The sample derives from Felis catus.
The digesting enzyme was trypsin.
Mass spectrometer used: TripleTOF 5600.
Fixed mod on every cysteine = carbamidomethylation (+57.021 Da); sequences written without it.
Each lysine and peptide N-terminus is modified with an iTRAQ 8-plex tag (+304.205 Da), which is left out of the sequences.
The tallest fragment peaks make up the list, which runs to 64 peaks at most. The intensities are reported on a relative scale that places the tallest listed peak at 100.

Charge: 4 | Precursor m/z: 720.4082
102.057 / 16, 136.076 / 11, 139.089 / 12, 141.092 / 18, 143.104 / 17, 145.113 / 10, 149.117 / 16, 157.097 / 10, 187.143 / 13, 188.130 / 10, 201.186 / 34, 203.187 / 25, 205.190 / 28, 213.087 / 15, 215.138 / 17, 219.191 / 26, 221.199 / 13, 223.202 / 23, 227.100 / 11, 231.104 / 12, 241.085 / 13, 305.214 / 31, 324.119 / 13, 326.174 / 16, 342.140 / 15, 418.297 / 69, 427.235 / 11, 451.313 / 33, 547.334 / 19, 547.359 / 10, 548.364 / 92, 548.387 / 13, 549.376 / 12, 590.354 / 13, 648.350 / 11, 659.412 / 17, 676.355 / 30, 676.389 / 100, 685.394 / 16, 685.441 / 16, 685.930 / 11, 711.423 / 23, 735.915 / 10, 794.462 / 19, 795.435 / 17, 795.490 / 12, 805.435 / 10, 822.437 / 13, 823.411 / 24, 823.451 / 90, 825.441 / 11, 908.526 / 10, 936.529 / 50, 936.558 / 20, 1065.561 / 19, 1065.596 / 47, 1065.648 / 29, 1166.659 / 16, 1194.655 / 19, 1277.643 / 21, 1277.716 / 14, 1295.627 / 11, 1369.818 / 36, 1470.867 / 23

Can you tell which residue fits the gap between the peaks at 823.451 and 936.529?
Observed 113.078, residue mass 113.084, matched to leucine or isoleucine (L/I).

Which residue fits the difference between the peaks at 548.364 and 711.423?
Observed difference: 163.059. Matching residue: tyrosine (Y). Residue mass: 163.063.

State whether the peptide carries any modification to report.
No, there is none to report.

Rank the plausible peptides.
IEEFLEETLTPEKYPK - almost certain

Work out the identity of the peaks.
136.076 → imm. Y
187.143 → TL-28 internal
215.138 → TL internal
227.100 → PE internal
418.297 → b1
451.313 → y1
547.334 → b2
548.364 → y2
676.389 → b3
711.423 → y3
805.435 → b4-18
823.451 → b4
908.526 → a5
936.529 → b5
1065.561 → b6
1166.659 → y14^2
1277.643 → b8-18
1369.818 → y6
1470.867 → y7

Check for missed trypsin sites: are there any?
1, after K13.

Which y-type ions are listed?
y1, y2, y3, y6, y7 and y14.

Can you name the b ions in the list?
b1, b2, b3, b4, b5 and b6.